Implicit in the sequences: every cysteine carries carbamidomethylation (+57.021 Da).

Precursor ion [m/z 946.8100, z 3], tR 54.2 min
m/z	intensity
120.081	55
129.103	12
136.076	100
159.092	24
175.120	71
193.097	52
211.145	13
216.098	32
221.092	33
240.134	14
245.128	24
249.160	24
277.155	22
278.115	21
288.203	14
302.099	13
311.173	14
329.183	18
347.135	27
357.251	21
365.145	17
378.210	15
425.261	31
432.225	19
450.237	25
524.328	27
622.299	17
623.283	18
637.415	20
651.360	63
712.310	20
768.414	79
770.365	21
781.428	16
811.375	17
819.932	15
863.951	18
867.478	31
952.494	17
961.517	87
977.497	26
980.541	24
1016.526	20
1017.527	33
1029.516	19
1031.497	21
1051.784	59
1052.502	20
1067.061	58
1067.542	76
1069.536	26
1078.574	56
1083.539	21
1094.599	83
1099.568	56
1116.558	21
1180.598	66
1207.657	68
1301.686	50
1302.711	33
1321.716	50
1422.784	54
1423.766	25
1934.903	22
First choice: GYGSIYFEGDVNLTNLNLDDIVHIR isolated at M+1 (medium); GYGSIYFEGDVN[+0.9840]LTNLNLDDIVHIR (very low)
Protein match: Nuclear pore complex protein Nup98-Nup96 (NUP98, P52948) | Protein positions: 771-795 | Protein's organism: Homo sapiens
Fragment ions (top candidate):
120.081	55	Imm-F
129.103	12	none
136.076	100	Imm-Y
159.092	24	none
175.120	71	y1
193.097	52	a2
211.145	13	none
216.098	32	internal TN
221.092	33	b2
240.134	14	none
245.128	24	none
249.160	24	internal IY-CO
277.155	22	internal IY
278.115	21	b3
288.203	14	y2
302.099	13	internal EGD
311.173	14	internal NLT-H2O
329.183	18	internal NLT
347.135	27	b4-H2O
357.251	21	none
365.145	17	b4
378.210	15	none
425.261	31	y3
432.225	19	none
450.237	25	none
524.328	27	y4
622.299	17	none
623.283	18	b6-H2O
637.415	20	y5
651.360	63	none
712.310	20	none
768.414	79	none
770.365	21	b7-H2O
781.428	16	none
811.375	17	none
819.932	15	none
863.951	18	none
867.478	31	y7
952.494	17	y17-NH3²⁺
961.517	87	none
977.497	26	none
980.541	24	y8
1016.526	20	y18-H2O²⁺
1017.527	33	none
1029.516	19	none
1031.497	21	none
1051.784	59	none
1052.502	20	none
1067.061	58	none
1067.542	76	none
1069.536	26	none
1078.574	56	none
1083.539	21	none
1094.599	83	y9
1099.568	56	none
1116.558	21	none
1180.598	66	y20²⁺
1207.657	68	y10
1301.686	50	none
1302.711	33	none
1321.716	50	y11
1422.784	54	y12
1423.766	25	none
1934.903	22	none

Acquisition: The sample was sourced from Homo sapiens. Proteins were digested with trypsin. How were the ions fragmented? By HCD.